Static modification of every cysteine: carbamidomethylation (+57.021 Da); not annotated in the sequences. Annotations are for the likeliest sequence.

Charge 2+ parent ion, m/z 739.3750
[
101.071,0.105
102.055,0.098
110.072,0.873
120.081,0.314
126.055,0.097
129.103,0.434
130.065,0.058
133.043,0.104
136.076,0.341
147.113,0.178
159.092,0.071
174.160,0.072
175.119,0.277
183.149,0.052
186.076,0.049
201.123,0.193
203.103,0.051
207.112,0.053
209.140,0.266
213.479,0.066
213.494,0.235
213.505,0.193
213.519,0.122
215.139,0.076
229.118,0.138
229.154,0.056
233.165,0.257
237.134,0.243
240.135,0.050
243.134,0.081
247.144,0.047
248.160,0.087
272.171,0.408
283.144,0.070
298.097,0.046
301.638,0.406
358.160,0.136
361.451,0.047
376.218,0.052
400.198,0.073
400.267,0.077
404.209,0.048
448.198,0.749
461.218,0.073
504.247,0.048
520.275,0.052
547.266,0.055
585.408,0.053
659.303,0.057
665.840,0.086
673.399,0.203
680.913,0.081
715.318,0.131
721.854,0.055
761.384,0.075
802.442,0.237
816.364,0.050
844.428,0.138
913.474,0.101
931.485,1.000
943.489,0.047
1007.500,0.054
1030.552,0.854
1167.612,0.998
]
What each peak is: 102.06 is imm E; 110.07 is imm H; 120.08 is imm F; 136.08 is imm Y; 175.12 is y_1+; 201.12 is internal-VE-CO; 209.14 is internal-HV-CO; 229.12 is internal-VE; 237.13 is internal-HV; 283.14 is a_2+; 358.16 is internal-VEE; 400.20 is internal-YHV; 448.20 is b_3+; 547.27 is b_4+; 665.84 is y_12++; 673.40 is y_7+; 802.44 is y_8+; 913.47 is y_9-H2O+; 931.49 is y_9+; 1030.55 is y_10+; 1167.61 is y_11+
Best candidate: FYHVEEGSALLGR [99%]
Elemental formula: C67H100N18O20
Monoisotopic mass: 1476.7361 Da
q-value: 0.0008
Residues whose order the peaks leave open: G7-G12

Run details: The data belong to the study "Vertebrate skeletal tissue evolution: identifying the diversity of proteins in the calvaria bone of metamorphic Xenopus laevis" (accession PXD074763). Organism of origin: Xenopus laevis. Sample details: material: calvaria bone (frontoparietal); time: stage NF60 (metamorphic tadpole). Proteolytic enzyme: trypsin. Spectrometer: Q Exactive HF-X. Fragment m/z values are singly charged equivalents where a charge could be assigned, and as recorded otherwise.